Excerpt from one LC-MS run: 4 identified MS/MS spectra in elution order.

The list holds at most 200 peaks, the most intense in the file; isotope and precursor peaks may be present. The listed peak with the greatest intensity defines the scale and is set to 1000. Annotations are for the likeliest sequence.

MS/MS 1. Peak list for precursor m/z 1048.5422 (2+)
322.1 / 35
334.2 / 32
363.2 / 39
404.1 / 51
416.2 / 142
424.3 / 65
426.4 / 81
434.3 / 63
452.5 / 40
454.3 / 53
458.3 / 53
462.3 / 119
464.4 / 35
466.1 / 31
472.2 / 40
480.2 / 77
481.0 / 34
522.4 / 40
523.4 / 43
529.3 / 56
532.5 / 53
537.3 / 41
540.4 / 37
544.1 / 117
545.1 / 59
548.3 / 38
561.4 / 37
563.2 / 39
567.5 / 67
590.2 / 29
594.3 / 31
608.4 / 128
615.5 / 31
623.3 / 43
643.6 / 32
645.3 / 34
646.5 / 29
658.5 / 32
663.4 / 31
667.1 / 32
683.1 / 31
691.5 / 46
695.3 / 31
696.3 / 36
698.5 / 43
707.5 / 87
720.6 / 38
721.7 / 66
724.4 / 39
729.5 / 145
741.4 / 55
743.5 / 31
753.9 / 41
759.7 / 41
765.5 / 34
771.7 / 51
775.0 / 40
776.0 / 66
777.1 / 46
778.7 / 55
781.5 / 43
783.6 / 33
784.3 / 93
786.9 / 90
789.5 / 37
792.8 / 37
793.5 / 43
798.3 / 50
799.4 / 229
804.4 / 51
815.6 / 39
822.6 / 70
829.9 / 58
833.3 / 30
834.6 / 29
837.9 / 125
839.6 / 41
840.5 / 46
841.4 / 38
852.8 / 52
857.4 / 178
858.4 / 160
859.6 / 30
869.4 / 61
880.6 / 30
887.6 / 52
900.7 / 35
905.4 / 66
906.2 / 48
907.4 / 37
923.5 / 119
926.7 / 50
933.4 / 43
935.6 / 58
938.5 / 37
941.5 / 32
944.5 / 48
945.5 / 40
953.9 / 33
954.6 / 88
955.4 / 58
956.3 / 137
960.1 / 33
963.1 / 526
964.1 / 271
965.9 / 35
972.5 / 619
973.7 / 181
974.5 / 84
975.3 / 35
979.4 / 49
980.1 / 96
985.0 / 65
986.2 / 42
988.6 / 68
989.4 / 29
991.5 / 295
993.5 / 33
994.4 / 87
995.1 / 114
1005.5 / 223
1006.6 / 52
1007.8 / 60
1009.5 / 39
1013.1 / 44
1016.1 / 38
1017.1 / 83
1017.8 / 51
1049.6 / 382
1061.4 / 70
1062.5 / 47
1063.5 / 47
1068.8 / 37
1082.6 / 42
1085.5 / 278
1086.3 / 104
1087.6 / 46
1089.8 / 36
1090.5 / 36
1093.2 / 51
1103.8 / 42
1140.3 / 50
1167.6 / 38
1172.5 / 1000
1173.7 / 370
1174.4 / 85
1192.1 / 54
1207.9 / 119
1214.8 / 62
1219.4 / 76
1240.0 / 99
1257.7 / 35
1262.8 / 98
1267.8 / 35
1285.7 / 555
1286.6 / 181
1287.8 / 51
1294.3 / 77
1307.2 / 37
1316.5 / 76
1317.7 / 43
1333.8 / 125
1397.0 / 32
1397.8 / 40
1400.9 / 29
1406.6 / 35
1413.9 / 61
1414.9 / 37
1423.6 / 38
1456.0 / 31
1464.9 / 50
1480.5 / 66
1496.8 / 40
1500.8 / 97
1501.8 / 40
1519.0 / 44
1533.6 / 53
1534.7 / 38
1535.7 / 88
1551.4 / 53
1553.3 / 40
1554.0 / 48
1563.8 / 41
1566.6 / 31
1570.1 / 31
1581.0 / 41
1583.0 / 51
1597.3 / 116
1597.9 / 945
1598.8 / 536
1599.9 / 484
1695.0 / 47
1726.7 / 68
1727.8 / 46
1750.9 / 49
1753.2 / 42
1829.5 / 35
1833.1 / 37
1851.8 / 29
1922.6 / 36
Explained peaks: 416.2 (y4); 480.2 (b5-H2O); 707.5 (y13 2+); 729.5 (y7); 799.4 (y15 2+); 857.4 (y8); 905.4 (b9-H2O); 906.2 (b9-H2O isotope); 923.5 (b9); 963.1 (y18 2+); 972.5 (y9); 991.5 (y19 2+); 993.5 (b10-NH3); 1085.5 (y10); 1172.5 (y11); 1173.7 (y11 isotope); 1285.7 (y12); 1286.6 (y12 isotope); 1500.8 (y14); 1501.8 (y14 isotope); 1597.9 (y15); 1598.8 (y15 isotope)
Proposed peptide: IGPTEPSQLSIDQNAQGLAR at M+1
Match confidence: very strong

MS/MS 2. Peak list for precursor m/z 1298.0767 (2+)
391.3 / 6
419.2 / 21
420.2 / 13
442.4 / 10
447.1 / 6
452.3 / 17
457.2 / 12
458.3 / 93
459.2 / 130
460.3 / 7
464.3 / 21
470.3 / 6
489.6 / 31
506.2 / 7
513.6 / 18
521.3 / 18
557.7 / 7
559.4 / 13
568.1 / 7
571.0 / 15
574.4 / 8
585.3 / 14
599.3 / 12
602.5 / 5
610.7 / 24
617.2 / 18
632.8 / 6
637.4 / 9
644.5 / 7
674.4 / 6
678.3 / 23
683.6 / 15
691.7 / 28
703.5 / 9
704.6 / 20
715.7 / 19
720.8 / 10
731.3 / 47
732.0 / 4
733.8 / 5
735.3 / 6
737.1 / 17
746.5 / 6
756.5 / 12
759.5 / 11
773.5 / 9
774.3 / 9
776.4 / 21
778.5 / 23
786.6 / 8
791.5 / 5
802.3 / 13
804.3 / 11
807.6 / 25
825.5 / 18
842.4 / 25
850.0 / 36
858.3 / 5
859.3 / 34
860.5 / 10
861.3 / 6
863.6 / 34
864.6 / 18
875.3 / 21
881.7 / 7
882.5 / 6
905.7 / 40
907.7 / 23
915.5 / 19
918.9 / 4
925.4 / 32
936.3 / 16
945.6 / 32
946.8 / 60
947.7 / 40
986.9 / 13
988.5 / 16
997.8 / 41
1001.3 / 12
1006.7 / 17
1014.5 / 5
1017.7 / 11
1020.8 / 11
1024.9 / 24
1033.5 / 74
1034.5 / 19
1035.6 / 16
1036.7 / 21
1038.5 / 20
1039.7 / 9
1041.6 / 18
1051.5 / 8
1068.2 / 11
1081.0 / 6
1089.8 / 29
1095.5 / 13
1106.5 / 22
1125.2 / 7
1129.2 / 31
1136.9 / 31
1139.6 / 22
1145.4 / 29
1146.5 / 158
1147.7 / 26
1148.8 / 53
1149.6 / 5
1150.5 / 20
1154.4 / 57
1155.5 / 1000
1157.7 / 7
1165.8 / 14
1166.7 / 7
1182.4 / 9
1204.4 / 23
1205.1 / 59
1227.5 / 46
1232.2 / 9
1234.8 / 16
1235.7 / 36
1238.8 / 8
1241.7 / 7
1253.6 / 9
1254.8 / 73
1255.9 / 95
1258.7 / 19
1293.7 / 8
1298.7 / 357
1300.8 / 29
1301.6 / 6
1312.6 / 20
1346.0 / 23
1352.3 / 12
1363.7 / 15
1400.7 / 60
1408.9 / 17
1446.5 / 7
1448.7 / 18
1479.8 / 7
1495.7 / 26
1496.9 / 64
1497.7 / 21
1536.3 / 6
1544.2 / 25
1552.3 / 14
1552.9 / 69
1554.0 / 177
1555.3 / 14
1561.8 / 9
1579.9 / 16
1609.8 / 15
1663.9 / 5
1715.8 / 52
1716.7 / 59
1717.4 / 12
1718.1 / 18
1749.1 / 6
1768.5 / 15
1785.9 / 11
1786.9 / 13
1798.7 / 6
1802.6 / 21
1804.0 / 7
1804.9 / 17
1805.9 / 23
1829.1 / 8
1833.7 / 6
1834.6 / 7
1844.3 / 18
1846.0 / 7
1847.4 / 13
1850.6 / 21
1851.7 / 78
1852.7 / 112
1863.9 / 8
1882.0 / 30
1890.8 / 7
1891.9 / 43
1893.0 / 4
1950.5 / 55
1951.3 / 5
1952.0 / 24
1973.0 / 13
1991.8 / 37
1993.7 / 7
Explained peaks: 458.3 (y4); 731.3 (y7); 842.4 (y9-NH3); 945.6 (y19 2+); 1033.5 (y11); 1034.5 (y11 isotope); 1148.8 (y12); 1149.6 (y12 isotope); 1495.7 (y15); 1552.9 (y16); 1715.8 (y17)
Proposed peptide: DAVPYGTSSYGPSYDSSGASADPSVR at M+2
Match confidence: very strong

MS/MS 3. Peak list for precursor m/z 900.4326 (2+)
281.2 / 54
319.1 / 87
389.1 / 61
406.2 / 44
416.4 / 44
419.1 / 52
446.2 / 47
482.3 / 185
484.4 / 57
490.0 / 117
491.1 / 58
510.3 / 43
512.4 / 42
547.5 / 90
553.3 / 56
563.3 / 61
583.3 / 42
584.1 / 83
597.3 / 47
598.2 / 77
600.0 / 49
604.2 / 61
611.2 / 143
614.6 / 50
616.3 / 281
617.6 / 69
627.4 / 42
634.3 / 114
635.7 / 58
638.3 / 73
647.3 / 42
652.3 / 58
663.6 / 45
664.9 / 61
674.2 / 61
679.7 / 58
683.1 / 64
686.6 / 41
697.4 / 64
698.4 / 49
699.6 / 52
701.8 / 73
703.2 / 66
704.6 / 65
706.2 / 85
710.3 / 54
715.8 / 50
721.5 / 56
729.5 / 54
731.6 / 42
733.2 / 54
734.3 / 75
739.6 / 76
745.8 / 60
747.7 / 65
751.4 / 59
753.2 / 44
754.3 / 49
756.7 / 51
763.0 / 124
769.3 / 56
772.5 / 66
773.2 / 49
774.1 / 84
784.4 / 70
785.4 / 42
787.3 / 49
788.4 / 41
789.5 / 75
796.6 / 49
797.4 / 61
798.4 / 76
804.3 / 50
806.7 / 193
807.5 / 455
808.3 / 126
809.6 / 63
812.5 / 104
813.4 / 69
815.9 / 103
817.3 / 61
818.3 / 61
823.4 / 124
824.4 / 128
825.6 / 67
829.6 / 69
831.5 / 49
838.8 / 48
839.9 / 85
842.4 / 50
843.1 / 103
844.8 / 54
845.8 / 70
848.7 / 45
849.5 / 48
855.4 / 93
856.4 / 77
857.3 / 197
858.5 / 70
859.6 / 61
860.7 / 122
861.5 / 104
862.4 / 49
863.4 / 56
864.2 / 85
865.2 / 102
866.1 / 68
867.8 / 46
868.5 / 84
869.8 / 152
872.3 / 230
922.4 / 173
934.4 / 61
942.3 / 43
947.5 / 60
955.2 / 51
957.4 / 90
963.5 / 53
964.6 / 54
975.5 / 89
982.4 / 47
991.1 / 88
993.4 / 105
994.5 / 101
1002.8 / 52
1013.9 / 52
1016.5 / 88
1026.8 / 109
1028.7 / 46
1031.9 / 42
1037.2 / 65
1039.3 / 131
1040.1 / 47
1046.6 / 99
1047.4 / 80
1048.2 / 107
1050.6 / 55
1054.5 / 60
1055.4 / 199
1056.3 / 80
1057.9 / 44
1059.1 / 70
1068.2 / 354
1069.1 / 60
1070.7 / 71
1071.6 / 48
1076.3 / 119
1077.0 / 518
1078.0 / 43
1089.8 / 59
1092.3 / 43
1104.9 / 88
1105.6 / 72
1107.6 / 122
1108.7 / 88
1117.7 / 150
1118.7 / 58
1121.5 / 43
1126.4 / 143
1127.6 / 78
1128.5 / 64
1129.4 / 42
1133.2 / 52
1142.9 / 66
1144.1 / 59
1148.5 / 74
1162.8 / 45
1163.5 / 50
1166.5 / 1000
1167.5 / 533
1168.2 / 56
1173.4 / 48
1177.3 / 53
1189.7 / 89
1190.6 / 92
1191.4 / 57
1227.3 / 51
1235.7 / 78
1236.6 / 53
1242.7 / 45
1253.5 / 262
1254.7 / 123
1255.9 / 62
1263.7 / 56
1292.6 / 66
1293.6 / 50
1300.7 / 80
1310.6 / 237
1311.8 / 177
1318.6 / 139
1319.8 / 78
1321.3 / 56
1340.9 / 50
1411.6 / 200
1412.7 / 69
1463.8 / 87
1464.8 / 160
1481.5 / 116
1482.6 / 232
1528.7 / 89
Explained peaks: 319.1 (y3); 389.1 (b4); 482.3 (y4); 611.2 (y5); 616.3 (b7-H2O); 634.3 (b7); 710.3 (y6); 807.5 (y7); 808.3 (y7 isotope); 922.4 (y8); 993.4 (b10); 1148.5 (y10-H2O); 1166.5 (y10); 1167.5 (y10 isotope); 1189.7 (b12); 1253.5 (y11); 1292.6 (y12-H2O); 1300.7 (b13-H2O); 1310.6 (y12); 1311.8 (y12 isotope); 1318.6 (b13); 1411.6 (y13); 1412.7 (y13 isotope); 1481.5 (b14); 1482.6 (y14)
Proposed peptide: AVFATGSPFDPVEYN[+0.9840]GK
Match confidence: strong

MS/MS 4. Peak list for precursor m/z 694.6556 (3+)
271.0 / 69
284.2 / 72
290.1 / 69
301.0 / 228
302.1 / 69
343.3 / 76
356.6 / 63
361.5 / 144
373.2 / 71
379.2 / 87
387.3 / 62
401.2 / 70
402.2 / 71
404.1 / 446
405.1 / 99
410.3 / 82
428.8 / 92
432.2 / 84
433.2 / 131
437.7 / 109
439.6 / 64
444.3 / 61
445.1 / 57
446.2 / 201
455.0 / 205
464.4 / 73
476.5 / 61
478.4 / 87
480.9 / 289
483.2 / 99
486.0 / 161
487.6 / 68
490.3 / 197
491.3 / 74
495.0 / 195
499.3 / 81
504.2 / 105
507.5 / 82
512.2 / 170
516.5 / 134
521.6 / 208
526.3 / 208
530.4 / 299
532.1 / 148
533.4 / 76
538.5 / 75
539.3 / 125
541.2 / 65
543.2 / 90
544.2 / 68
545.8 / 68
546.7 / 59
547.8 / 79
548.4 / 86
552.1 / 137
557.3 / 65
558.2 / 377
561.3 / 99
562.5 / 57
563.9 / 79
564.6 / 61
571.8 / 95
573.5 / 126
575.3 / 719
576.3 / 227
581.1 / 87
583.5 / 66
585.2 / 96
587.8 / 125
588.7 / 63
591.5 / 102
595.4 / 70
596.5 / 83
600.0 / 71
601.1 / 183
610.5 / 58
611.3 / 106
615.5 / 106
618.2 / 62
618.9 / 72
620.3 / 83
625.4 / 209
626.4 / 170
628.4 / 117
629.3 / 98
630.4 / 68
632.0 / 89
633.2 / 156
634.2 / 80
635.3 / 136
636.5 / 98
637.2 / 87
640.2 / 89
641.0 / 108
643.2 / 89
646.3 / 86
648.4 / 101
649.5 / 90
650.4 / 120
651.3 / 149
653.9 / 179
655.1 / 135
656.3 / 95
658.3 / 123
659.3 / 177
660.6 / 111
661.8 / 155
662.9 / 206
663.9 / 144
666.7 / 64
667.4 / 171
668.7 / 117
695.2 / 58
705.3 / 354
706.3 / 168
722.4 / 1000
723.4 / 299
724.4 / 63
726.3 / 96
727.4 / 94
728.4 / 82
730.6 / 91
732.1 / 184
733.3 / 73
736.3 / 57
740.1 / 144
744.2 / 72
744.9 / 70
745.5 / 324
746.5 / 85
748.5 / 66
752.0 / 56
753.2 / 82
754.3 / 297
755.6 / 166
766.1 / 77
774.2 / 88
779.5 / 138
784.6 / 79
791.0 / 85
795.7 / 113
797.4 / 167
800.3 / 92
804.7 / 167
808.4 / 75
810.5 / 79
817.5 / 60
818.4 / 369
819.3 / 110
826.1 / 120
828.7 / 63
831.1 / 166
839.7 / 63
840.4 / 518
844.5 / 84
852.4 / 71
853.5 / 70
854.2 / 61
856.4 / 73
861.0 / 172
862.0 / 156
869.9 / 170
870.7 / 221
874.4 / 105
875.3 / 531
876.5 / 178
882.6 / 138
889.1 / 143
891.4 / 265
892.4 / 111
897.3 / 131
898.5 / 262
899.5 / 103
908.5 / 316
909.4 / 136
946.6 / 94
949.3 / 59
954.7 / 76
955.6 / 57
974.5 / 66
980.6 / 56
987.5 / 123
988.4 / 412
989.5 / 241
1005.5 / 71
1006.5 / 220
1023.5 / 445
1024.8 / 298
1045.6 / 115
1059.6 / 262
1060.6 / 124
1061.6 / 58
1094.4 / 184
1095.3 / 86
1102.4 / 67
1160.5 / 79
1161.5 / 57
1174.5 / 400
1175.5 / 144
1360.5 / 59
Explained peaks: 290.1 (y2); 301.0 (b2); 404.1 (y3); 405.1 (y3 isotope); 432.2 (b3); 495.0 (b9 2+); 530.4 (b10 2+); 547.8 (y8 2+); 561.3 (b4); 575.3 (y4); 576.3 (y4 isotope); 587.8 (b11 2+); 648.4 (b5); 705.3 (b6); 706.3 (b6 isotope); 722.4 (y5); 723.4 (y5 isotope); 745.5 (b13-H2O 2+); 754.3 (b13 2+); 818.4 (b7); 819.3 (b7 isotope); 826.1 (y14 2+); 875.3 (b8); 876.5 (b8 isotope); 891.4 (y15 2+ or y6-NH3); 908.5 (y6); 909.4 (y6 isotope); 988.4 (b9); 989.5 (b9 isotope); 1005.5 (y7-H2O); 1023.5 (y7); 1059.6 (b10); 1060.6 (b10 isotope); 1094.4 (y8); 1095.3 (y8 isotope); 1174.5 (b11); 1175.5 (b11 isotope)
Proposed peptide: YHMESGLGLADWFK[+43.0058]NDR
Match confidence: strong

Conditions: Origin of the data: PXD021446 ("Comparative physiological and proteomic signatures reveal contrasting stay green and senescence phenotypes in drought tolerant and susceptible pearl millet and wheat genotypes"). The study's record names Triticum aestivum and [Pennisetum] glaucum subsp. monodii. Digestion protease: trypsin. Peptides were fragmented with CID and the spectra were recorded on LTQ Orbitrap Elite. Fragment m/z values are accurate only to about 0.5.